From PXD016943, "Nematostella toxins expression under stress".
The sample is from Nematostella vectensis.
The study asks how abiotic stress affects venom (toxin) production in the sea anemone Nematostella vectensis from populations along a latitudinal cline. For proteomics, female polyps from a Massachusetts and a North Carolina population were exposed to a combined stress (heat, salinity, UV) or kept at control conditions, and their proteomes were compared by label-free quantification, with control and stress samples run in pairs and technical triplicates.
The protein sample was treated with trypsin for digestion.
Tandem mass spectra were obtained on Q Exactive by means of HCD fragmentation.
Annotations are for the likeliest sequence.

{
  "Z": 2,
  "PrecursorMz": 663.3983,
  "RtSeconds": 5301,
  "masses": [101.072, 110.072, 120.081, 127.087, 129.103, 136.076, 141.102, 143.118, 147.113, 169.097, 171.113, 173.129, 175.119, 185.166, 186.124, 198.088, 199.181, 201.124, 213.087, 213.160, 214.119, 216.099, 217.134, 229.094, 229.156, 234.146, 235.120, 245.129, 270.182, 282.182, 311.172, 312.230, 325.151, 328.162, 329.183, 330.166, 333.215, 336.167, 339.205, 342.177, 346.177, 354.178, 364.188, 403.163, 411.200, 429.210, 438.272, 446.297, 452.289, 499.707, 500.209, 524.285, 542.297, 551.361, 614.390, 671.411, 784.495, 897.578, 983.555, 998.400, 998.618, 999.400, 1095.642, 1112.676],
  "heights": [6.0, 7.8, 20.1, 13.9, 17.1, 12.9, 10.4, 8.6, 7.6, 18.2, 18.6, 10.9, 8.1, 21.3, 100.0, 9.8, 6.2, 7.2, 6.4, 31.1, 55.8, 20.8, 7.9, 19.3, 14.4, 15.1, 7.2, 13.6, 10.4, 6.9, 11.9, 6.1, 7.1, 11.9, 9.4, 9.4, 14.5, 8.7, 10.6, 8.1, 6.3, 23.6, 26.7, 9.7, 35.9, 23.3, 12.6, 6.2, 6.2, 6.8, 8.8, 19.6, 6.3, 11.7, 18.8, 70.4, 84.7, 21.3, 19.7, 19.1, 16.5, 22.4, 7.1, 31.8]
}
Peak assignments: 129.10 y1-H2O, 141.10 int PA-CO, 143.12 int IG-CO, 147.11 y1, 169.10 int PA, 171.11 int IG, 185.17 int LV-CO, 186.12 a2, 198.09 int NT-H2O, 213.16 int LV, 214.12 b2, 216.10 int NT, 234.15 y2, 282.18 int PAL, 311.17 int NTI-H2O, 328.16 b3, 329.18 int NTI, 333.22 y3, 339.21 int IGPA, 411.20 b4-H2O, 429.21 b4, 446.30 y4, 524.29 b5-H2O, 542.30 b5, 614.39 y6, 671.41 y7, 784.50 y8, 897.58 y9, 998.62 y10, 1095.64 y11-NH3, 1112.68 y11
Match: NVNTIIGPALVSK - 99%
Precursor mass error: +8.0 ppm
Bond coverage: 10 of 12
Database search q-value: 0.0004
From protein: Enolase (NEMVEDRAFT_v1g229475, A7S5Z0)
Taxon: Nematostella vectensis
Precursor neutral mass: 1324.782 Da
Termini: one end was not made by the enzyme
Order not fixed by the main ion series: N1-V2, P8-A9